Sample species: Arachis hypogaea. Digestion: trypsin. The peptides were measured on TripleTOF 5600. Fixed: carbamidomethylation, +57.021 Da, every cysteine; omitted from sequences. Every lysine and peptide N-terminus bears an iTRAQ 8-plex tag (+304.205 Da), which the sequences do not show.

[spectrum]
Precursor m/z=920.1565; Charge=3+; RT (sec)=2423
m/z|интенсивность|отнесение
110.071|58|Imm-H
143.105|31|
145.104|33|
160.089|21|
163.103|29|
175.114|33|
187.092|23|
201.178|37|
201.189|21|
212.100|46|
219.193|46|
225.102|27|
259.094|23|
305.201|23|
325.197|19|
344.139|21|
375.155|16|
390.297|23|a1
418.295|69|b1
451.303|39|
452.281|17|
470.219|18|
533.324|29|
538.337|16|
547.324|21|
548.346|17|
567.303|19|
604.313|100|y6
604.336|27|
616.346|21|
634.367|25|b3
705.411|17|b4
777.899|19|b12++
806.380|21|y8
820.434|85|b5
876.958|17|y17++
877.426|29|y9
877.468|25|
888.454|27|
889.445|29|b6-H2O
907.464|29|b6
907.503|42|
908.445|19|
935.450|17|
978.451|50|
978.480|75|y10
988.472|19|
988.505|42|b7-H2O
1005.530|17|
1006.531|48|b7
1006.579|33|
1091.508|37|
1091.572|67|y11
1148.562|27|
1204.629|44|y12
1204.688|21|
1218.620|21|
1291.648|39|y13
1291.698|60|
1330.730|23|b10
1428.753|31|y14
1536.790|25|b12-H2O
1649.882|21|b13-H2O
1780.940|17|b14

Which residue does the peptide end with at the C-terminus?
R, that is, arginine.

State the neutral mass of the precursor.
The value is 2757.448 Da, the product of (m/z − 1.00728) and 3.

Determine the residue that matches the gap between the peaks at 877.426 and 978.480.
The match is threonine (T): gap 101.054, residue mass 101.048.

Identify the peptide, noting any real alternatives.
IESADSVPNLHSIITASDGAMVAR (firm)

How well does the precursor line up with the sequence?
Theory gives m/z 920.1497; the error is then +7.3 ppm.